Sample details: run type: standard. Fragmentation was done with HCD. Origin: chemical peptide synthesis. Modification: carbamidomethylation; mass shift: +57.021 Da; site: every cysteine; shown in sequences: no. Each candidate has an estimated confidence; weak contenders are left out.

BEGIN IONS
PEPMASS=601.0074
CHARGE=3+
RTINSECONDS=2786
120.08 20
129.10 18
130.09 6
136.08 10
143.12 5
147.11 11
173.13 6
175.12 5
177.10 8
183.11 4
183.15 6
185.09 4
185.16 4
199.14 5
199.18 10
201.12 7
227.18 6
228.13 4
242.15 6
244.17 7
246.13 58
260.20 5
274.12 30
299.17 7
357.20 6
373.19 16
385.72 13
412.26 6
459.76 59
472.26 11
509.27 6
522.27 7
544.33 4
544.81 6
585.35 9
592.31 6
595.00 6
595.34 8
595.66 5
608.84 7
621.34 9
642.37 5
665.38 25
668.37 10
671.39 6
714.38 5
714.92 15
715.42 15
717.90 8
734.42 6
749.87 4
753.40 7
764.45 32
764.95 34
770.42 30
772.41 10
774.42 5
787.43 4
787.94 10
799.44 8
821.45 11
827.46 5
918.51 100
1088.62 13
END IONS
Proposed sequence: CIVVLQGLPSIVCSKK (99%)
Formula: C79H141N21O22S2
Matched intensity: 73%
Assignments:
ion	m/z
y_8	918.51
y_8++	459.76
a_2	246.13
y_14++ 13C	764.95
y_14++	764.45
b_2	274.12
b_7	770.42
y_12++	665.38
y_1-H2O	129.10
b_3	373.19
y_13++ 13C	715.42
y_13++	714.92
y_10	1088.62
y_7	821.45
y_1	147.11
b_4	472.26
b_5	585.35
y_5	621.34
precursor-NH3+++	595.34
y_11++	608.84
b_7-NH3	753.40
internal LQG	299.17
y_4	522.27
internal SI	201.12
internal LQ	242.15
y_6	734.42
y_10++	544.81
internal SI-CO	173.13
internal LQGL	412.26
y_1-NH3	130.09
internal VV	199.14
internal SI-H2O	183.11
internal PS	185.09